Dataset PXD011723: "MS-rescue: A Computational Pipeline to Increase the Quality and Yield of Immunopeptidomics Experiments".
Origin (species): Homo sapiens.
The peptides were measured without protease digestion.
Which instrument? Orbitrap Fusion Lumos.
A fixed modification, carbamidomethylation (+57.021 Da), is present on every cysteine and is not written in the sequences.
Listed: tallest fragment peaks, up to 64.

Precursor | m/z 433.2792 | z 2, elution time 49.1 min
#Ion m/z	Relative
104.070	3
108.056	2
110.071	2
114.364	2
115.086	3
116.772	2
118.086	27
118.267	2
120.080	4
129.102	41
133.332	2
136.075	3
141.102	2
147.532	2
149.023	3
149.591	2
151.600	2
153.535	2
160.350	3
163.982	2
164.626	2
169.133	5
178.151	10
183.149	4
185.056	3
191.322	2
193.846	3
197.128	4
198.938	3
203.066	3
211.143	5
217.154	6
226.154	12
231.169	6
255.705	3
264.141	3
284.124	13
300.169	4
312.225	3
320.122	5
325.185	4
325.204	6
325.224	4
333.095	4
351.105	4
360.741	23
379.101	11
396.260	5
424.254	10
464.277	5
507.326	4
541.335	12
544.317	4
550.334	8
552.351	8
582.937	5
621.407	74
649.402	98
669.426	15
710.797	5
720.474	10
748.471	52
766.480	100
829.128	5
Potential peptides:
1. VPKPIGGVV (firm, 99%)
PTMs: none
Calculated mass: 864.5433 Da
Share of listed intensity explained: 67%
Species: Homo sapiens
Residues whose order the peaks leave open: P4-G7
What each peak is:
- y1, 118.086
- a2, 169.133
- internal PI-CO, 183.149
- b2, 197.128
- internal PI, 211.143
- y2, 217.154
- internal PK, 226.154
- internal PIGG, 325.185
- b7^2, 325.204
- b3, 325.224
- internal KPIG, 396.260
- internal PIGGV, 424.254
- y6, 541.335
- internal PKPIGG, 550.334
- a7, 621.407
- b7, 649.402
- y7, 669.426
- a8, 720.474
- b8, 748.471
- y8, 766.480